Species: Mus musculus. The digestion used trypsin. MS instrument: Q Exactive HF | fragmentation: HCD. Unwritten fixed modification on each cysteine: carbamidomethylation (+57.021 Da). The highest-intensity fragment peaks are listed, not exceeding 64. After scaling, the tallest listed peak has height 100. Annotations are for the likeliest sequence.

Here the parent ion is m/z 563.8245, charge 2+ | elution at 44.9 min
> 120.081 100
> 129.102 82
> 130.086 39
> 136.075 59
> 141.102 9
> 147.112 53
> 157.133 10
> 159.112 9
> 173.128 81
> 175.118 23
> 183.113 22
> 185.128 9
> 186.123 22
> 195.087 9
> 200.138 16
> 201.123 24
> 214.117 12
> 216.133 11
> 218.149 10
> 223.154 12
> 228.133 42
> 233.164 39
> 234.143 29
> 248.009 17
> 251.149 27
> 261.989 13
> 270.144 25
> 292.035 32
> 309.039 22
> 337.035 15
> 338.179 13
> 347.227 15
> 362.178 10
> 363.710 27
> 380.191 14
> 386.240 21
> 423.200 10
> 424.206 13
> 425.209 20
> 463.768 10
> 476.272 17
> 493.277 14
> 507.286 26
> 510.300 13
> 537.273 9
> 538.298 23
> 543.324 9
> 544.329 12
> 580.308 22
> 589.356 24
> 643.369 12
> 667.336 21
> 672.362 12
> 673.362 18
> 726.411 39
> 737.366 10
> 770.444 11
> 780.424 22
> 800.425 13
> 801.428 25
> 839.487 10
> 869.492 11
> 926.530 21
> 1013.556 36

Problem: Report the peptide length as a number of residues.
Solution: The peptide has 10 residues.

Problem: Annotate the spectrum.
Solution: y1 = 147.112 | y2 = 234.143 | y3 = 347.227 | y4 = 476.272 | y5 = 589.356 | y6 = 726.411 | y6++ = 363.710 | y7 = 839.487 | y8 = 926.530 | y8++ = 463.768 | y9 = 1013.556 | y9++ = 507.286 | b2 = 201.123 | b5 = 538.298 | b7 = 780.424 | y1-H2O = 129.102 | y1-NH3 = 130.086 | y2-H2O = 216.133 | b2-H2O = 183.113 | b3-H2O = 270.144 | a2 = 173.128 | a5 = 510.300 | SLH internal = 338.179 | HLE-H2O internal = 362.178 | HLE internal = 380.191 | LHLE internal = 493.277

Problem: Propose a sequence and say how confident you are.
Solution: {"ISSLHLELSK": "99%"}